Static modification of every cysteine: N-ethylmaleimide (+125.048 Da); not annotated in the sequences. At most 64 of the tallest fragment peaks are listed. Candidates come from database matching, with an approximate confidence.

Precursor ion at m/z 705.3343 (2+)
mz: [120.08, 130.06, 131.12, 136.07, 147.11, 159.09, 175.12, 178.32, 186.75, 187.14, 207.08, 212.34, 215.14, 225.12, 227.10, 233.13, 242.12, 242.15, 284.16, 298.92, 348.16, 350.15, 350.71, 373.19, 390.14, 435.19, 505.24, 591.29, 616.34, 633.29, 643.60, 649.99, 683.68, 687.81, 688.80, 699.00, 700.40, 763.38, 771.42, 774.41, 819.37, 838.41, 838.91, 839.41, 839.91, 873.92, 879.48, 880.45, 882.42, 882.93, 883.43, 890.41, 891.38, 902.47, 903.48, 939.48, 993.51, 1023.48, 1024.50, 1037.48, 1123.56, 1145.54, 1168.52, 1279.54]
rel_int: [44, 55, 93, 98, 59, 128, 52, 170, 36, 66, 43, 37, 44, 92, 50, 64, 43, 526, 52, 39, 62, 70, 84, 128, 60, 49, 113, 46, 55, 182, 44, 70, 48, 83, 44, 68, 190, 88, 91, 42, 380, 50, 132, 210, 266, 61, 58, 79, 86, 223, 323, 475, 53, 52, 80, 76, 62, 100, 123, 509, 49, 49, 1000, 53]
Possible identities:
* LQMFAWQSENR: 99%
Modifications: none
Theoretical neutral mass: 1408.6558 Da
Precursor error: -1.2 ppm
Bonds covered: 7 of 10
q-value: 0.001
Residues whose order the peaks leave open: L1-Q2, S8-N10
Explained peaks: 120.08 = immonium F, 159.09 = immonium W, 175.12 = y1, 225.12 = b2-17, 242.15 = b2, 373.19 = b3, 505.24 = y4, 591.29 = b5, 633.29 = y5, 819.37 = y6, 890.41 = y7, 1037.48 = y8, 1168.52 = y9, 1279.54 = y10-17

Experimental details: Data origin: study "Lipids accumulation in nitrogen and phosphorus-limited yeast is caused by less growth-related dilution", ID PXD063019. Organisms in this study: Yarrowia lipolytica and Rhodotorula toruloides. Experimental condition: strain: IFO0880; material: cells; method: label-free data-dependent acquisition, Orbitrap Fusion Lumos. For digestion, trypsin was used. Fragmented using HCD.